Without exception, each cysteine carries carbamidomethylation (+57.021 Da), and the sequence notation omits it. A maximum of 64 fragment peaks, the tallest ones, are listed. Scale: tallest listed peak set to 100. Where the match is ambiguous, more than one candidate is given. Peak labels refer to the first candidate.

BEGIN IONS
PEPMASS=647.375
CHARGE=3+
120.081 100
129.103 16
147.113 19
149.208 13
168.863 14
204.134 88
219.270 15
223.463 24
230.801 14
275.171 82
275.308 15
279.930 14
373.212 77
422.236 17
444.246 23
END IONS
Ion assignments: {"147.113": "y1 +K", "204.134": "y2 +G", "373.212": "b4", "444.246": "b5 +A", "129.103": "y1-18"}
Candidates, best first:
1. ATLSAQDVGVVIGAILEVGK [60%]

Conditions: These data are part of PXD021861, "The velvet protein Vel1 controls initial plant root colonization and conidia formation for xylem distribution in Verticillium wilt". Sample source (organism): Verticillium dahliae JR2. Conditions of this sample: strain: JR2; material: mycelium; medium: potato dextrose medium; time: 72 h growth; extract: GFP-Trap affinity pull-down. Proteins were cut into peptides with trypsin. Tandem mass spectra were obtained on Q Exactive HF. Fragment m/z values are singly charged equivalents where a charge could be assigned, and as recorded otherwise.